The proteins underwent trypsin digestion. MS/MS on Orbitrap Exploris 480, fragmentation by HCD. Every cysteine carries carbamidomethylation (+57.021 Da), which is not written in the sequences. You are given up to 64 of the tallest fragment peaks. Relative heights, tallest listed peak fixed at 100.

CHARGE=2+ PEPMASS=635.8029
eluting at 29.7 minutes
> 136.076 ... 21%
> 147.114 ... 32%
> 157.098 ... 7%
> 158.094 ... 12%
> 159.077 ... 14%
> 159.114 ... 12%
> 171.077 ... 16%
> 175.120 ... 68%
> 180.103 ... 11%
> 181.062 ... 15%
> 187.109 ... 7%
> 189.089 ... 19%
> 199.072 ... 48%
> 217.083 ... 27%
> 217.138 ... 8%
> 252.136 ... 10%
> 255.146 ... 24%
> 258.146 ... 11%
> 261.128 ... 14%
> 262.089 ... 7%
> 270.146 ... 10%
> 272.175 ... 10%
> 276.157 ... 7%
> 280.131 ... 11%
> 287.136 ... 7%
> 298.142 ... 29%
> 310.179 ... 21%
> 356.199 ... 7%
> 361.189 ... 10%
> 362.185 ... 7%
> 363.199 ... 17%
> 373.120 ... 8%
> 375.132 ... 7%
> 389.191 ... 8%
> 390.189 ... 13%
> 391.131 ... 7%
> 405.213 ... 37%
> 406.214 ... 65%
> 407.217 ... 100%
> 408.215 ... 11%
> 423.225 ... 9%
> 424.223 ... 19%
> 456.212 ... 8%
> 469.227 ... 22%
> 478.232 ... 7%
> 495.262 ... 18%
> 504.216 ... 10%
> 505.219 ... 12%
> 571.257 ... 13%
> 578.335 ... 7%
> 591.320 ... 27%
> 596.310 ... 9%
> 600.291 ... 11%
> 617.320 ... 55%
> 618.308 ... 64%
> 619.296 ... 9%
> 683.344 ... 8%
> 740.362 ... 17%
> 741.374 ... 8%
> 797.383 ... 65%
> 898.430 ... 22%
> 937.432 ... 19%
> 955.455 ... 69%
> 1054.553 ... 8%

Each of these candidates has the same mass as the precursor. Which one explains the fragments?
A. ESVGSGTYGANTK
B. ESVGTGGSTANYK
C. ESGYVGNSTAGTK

Answer: B
Matched b and y fragment ions: 5 for A, 12 for B and 2 for C.

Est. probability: 99%
Marked peaks:
- y1, 147.114
- y2, 310.179
- y3, 424.223
- y4, 495.262
- y5, 596.310
- y6, 683.344
- y7, 740.362
- y8, 797.383
- y9, 898.430
- y10, 955.455
- y10²⁺, 478.232
- b2, 217.083
- y3-H2O, 406.214
- y8-H2O²⁺, 390.189
- y10-H2O²⁺, 469.227
- b2-H2O, 199.072
- b3-H2O, 298.142
- b5-H2O, 456.212
- a2, 189.089
- internal VGT, 258.146
- internal TAN, 287.136
- immonium Y, 136.076